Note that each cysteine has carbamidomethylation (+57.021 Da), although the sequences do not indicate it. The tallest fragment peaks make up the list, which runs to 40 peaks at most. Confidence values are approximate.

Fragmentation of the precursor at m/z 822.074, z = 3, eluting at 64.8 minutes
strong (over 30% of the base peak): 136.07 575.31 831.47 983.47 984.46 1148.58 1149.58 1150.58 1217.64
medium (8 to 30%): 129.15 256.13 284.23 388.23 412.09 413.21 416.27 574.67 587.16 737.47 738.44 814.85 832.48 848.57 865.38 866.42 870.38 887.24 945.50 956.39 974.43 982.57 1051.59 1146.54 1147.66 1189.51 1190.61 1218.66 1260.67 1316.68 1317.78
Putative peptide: KAFCSFQ[+0.9840]IYAVPWQGTMTLSK
Assignment confidence: 85%
Other candidates: none of these, 15%
Monoisotopic mass: 2463.1967 Da
Share of listed intensity explained: 59%
Backbone bonds with an ion: 8 of 20
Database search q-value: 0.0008
Source protein: Cystatin-C (CST3, P01034)
Protein's organism: Homo sapiens
Measured neutral mass: 2463.200 Da
Order not shown by the fragments: K1-Q7, G15-K21
Interpreted peaks: {"1148.58": "y10", "1149.58": "y10 iso1", "136.07": "immonium Y", "983.47": "b8", "984.46": "b8 iso1", "1217.64": "b10", "1218.66": "b10 iso1", "737.47": "y7", "870.38": "b7", "1316.68": "b11", "574.67": "y10²⁺", "129.15": "y1-H2O", "865.38": "y8", "1051.59": "y9", "1146.54": "b9", "1317.78": "b11 iso1", "1147.66": "b9 iso1", "738.44": "y7 iso1"}

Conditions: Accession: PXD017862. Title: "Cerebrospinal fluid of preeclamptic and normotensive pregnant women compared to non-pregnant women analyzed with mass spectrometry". Sample from Homo sapiens. The study asks whether pregnancy-related proteins in cerebrospinal fluid are associated with preeclampsia. CSF collected at spinal anesthesia from preeclamptic women, normotensive pregnant women and non-pregnant women was compared by label-free proteomics. The sample: material: cerebrospinal fluid. enzyme=trypsin. The mass spectrometer used was Orbitrap Fusion Lumos, with HCD as the fragmentation method. Fragment masses are of low resolution, good to about 0.5 m/z.